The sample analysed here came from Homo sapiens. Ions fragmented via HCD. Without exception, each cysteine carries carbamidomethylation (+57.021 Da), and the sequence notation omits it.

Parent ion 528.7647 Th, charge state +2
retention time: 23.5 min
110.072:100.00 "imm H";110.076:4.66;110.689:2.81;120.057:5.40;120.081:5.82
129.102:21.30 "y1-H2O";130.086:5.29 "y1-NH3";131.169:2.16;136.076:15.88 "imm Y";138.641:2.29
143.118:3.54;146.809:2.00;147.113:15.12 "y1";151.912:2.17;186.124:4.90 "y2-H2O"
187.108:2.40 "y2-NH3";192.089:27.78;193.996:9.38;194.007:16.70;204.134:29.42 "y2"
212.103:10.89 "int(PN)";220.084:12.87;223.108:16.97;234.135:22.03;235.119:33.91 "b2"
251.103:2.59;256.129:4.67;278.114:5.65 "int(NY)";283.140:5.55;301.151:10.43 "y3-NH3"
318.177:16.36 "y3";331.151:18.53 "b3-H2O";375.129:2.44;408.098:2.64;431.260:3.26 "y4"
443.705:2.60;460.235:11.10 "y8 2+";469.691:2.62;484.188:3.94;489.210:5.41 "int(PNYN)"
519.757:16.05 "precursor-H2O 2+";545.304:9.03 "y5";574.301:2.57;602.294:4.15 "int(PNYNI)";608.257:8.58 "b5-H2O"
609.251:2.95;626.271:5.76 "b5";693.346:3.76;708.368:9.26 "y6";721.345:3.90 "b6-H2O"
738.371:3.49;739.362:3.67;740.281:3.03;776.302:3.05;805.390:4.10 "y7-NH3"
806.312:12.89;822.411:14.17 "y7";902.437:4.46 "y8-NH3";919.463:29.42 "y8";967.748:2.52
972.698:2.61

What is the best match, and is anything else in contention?
HPNYNINGK
Estimated confidence: high, 99%

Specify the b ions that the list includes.
b2 and b5.